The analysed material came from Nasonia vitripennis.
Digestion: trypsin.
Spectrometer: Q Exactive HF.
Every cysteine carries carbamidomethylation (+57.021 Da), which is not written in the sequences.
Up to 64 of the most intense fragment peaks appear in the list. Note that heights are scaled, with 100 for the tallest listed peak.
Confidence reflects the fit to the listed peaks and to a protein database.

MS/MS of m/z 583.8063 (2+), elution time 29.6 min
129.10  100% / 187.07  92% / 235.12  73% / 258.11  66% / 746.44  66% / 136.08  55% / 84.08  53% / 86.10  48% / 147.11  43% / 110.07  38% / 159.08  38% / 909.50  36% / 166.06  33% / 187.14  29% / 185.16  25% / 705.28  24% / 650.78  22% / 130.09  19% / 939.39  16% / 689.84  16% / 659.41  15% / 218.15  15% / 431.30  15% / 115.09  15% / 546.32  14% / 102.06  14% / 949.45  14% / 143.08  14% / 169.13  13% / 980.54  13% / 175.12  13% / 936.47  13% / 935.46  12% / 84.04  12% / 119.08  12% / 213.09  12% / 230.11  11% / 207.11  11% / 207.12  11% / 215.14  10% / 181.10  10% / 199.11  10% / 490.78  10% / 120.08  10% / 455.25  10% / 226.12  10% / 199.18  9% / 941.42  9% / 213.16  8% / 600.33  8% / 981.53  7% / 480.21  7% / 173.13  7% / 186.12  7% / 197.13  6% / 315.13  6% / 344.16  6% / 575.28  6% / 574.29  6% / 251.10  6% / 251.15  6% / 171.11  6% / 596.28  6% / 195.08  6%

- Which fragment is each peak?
  84.08  immonium K-17
86.10  immonium L/I
115.09  int(AA-28)
129.10  y1-18
130.09  y1-17
136.08  immonium Y
143.08  int(AA)
147.11  y1
159.08  a2
186.12  int(GK)
187.07  b2
230.11  a3
251.10  int(YS)
258.11  b3
431.30  y4
455.25  y8^2+
490.78  y9^2+
546.32  y5
575.28  parent-17^2+
659.41  y6
746.44  y7
909.50  y8
980.54  y9

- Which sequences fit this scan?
  DAAYSLDGKVK - 99%

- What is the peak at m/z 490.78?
  For m/z 490.78, the assignment is y9^2+: the last 9 residues (AYSLDGKVK), charge 2+.

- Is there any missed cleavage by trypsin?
  1 skipped, after K9.